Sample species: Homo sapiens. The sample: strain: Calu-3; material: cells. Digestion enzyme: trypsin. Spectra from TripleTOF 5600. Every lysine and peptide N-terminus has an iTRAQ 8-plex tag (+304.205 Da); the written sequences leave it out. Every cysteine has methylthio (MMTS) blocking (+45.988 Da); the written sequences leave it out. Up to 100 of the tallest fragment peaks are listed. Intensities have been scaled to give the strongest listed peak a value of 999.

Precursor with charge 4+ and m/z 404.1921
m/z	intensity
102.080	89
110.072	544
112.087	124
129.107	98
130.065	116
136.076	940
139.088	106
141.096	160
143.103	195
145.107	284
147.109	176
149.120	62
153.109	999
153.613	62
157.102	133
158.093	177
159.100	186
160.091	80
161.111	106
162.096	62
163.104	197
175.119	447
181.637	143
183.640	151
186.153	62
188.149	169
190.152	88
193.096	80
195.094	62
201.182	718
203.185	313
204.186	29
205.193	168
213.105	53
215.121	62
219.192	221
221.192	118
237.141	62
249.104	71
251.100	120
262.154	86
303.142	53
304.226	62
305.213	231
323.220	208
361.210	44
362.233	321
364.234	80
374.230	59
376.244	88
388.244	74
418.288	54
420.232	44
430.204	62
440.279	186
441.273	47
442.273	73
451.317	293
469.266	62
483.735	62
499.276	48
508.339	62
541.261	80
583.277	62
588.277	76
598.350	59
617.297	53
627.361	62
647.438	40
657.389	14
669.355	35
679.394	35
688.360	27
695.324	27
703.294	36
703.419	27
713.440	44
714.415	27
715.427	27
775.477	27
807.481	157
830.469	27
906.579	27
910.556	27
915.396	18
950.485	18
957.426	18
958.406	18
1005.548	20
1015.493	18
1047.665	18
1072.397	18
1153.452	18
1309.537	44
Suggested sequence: GYDDRDYYSR
Match probability: 99%
Formula: C63[13C]7H100N19[15N]O24
Calculated monoisotopic mass: 1612.7425 Da
Error: -2.0 ppm
Bond coverage: 6 of 9
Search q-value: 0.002
Species: Homo sapiens
Marked peaks: 112.087: imm. R-NH3, 136.076: imm. Y, 158.093: y1-NH3+, 175.119: y1+, 262.154: y2+, 305.213: cleaved tag, 362.233: b1+, 430.204: y6++, 588.277: y4+, 703.294: y5+